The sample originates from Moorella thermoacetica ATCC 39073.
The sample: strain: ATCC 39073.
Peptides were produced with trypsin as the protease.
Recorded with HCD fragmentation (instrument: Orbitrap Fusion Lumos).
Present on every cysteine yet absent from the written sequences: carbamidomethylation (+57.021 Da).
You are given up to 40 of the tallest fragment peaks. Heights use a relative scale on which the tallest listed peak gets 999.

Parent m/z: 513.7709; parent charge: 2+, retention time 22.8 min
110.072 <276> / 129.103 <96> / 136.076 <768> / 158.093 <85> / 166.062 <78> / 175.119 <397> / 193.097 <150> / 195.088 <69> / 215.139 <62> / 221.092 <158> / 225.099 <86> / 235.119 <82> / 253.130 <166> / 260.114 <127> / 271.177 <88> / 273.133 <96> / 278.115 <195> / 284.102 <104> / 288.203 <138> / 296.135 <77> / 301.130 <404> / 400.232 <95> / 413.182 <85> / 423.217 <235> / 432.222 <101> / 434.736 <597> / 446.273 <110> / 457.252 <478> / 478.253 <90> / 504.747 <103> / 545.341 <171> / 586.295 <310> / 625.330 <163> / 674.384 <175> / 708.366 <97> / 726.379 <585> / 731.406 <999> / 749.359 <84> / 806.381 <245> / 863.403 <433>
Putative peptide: ASHGEVLSAR - 99%
Modifications: none; Precursor error: +1.8 ppm; Bonds covered: 7 of 9; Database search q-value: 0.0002; Observed mass: 1025.527 Da
Peak assignments:
110.072 <276> (imm H) / 129.103 <96> (n/a) / 136.076 <768> (n/a) / 158.093 <85> (y(1)-17) / 166.062 <78> (n/a) / 175.119 <397> (y(1)) / 193.097 <150> (n/a) / 195.088 <69> (n/a) / 215.139 <62> (n/a) / 221.092 <158> (n/a) / 225.099 <86> (n/a) / 235.119 <82> (n/a) / 253.130 <166> (n/a) / 260.114 <127> (n/a) / 271.177 <88> (n/a) / 273.133 <96> (n/a) / 278.115 <195> (n/a) / 284.102 <104> (n/a) / 288.203 <138> (n/a) / 296.135 <77> (b(3)) / 301.130 <404> (n/a) / 400.232 <95> (n/a) / 413.182 <85> (n/a) / 423.217 <235> (n/a) / 432.222 <101> (n/a) / 434.736 <597> (y(8)(2+)) / 446.273 <110> (y(4)) / 457.252 <478> (n/a) / 478.253 <90> (y(9)(2+)) / 504.747 <103> (n/a) / 545.341 <171> (y(5)) / 586.295 <310> (n/a) / 625.330 <163> (n/a) / 674.384 <175> (y(6)) / 708.366 <97> (n/a) / 726.379 <585> (n/a) / 731.406 <999> (y(7)) / 749.359 <84> (n/a) / 806.381 <245> (n/a) / 863.403 <433> (n/a)